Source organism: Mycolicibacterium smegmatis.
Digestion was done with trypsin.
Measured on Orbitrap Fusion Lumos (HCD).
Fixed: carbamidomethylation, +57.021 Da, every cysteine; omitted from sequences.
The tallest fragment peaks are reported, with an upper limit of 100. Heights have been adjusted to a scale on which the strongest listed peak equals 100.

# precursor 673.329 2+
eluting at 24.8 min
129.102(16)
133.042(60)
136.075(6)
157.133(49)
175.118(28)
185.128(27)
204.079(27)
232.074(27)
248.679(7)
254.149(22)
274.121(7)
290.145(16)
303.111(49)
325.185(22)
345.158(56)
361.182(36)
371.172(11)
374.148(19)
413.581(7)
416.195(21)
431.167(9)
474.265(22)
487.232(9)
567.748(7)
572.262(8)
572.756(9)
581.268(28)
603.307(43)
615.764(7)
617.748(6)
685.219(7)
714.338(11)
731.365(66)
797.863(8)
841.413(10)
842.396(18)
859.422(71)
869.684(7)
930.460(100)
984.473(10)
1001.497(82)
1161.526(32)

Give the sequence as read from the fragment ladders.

Precursor (2+) at m/z 673.329: neutral mass 1344.643 Da.

The y ions, taken from the C-terminus, build up from water plus a proton (19.018):
y1 175.118: +156.100 = R
y2 290.145: +115.027 = D
y3 361.182: +71.037 = A
y4 474.265: +113.083 = L/I
y5 603.307: +129.042 = E
y6 731.365: +128.058 = Q
y7 859.422: +128.057 = Q
y8 930.460: +71.038 = A
y9 1001.497: +71.037 = A
y10 1161.526: +160.029 = C(+57.02)
The last y ion falls 184.12 short of MH+, which corresponds to a gap, perhaps A + L/I

Reading the b ions from the N-terminus, with a proton (1.007) as the start:
b2 185.128: +184.121 = a gap, perhaps A + L/I
b3 345.158: +160.030 = C(+57.02)
b4 416.195: +71.037 = A
b5 487.232: +71.037 = A

Combined: [184.121]CAAQQELADR. These steps give only the mass of each gap. Read L as L or I.

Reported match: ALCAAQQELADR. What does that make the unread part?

The gap of 184.121 is AL, calculated 184.121.
The whole peptide comes to 1344.646 Da, against 1344.643 measured.

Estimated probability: 99%
Peak annotations: 133.042 -> immonium C(cam), 157.133 -> a2, 175.118 -> y1, 185.128 -> b2, 204.079 -> internal-CA-CO, 232.074 -> internal-CA, 274.121 -> internal-LC, 290.145 -> y2, 303.111 -> internal-CAA, 345.158 -> b3, 361.182 -> y3, 416.195 -> b4, 431.167 -> internal-CAAQ, 474.265 -> y4, 487.232 -> b5, 572.262 -> y10-H2O(2+), 572.756 -> y10-NH3(2+), 581.268 -> y10(2+), 603.307 -> y5, 714.338 -> y6-NH3, 731.365 -> y6, 841.413 -> y7-H2O, 842.396 -> y7-NH3, 859.422 -> y7, 930.460 -> y8, 984.473 -> y9-NH3, 1001.497 -> y9, 1161.526 -> y10